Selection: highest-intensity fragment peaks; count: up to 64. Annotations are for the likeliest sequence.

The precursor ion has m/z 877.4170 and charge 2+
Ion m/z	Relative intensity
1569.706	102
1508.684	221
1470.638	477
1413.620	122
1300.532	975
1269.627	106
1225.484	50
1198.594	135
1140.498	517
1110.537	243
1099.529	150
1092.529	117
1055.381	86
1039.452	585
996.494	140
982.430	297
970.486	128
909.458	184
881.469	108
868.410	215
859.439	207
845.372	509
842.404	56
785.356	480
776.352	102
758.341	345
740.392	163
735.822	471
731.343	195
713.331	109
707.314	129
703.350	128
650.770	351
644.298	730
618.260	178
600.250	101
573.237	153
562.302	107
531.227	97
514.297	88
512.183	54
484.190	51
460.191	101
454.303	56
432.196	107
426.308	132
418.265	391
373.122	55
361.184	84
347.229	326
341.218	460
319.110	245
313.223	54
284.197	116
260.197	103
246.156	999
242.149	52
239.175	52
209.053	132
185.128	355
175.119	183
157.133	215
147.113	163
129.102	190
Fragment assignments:
ion	m/z
y1	175.119
y2	246.156
y3	361.184
y6	644.298
y7	758.341
y8	845.372
y9	982.430
y10	1039.452
y11	1140.498
y12	1300.532
y12 2+	650.770
y13	1413.620
y13 2+	707.314
y14	1470.638
y14 2+	735.822
y15	1569.706
y15 2+	785.356
b2	185.128
b3	284.197
b4	341.218
b5	454.303
b9	909.458
b10	996.494
b11	1110.537
b15	1508.684
y15-H2O 2+	776.352
b11-H2O	1092.529
a2	157.133
a4	313.223
a5	426.308
a9	881.469
precursor-H2O 2+	868.410
Call: ALVGIC(+57.02)TGHSNPGEDAR
Confidence in the match: confident, 99%
Precursor error: -1.1 ppm
Intensity explained: 70%
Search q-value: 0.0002
Protein's organism: Homo sapiens
Observed mass: 1752.819 Da

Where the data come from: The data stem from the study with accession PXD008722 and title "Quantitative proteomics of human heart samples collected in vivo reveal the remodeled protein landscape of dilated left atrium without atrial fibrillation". The biological material was derived from Homo sapiens. Experimental condition: material: right atrium biopsy; clinical group: mitral valve regurgitation; fraction: 6. The protein sample was treated with trypsin for digestion. Instrument used: Q Exactive. Fragmentation used: HCD.